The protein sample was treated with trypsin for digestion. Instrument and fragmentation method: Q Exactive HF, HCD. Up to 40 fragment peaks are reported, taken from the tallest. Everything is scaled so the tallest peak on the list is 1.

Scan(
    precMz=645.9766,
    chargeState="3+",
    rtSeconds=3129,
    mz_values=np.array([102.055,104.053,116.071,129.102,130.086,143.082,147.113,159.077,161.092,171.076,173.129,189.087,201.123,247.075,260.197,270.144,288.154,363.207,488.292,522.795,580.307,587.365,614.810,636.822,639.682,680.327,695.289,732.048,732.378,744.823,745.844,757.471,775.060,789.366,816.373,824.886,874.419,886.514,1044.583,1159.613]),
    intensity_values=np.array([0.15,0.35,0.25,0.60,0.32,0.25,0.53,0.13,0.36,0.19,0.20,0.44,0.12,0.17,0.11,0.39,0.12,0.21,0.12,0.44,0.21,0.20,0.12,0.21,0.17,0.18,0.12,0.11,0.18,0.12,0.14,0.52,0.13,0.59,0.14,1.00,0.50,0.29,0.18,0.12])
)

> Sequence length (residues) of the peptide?
It contains 17 residues.

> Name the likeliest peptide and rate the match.
STVASMMHRQETVDCLK
Certainty: 99%

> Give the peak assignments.
m/z 102.055: imm(E)
m/z 104.053: imm(M)
m/z 129.102: y1-18
m/z 130.086: y1-17
m/z 147.113: y1
m/z 159.077: int AS
m/z 161.092: a2
m/z 171.076: b2-18
m/z 173.129: int TV-28
m/z 189.087: b2
m/z 201.123: int TV
m/z 260.197: y2
m/z 270.144: b3-18
m/z 288.154: b3
m/z 363.207: y3
m/z 614.810: y10^2+
m/z 680.327: y11^2+
m/z 745.844: y12^2+
m/z 789.366: y13^2+
m/z 816.373: y14-17^2+
m/z 824.886: y14^2+
m/z 874.419: y15^2+

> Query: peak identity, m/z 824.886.
mz=824.886; ion=y14^2+; description=the last 14 residues (ASMMHRQETVDCLK), charge 2+

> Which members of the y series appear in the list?
y1, y2, y3, y10, y11, y12, y13, y14 and y15.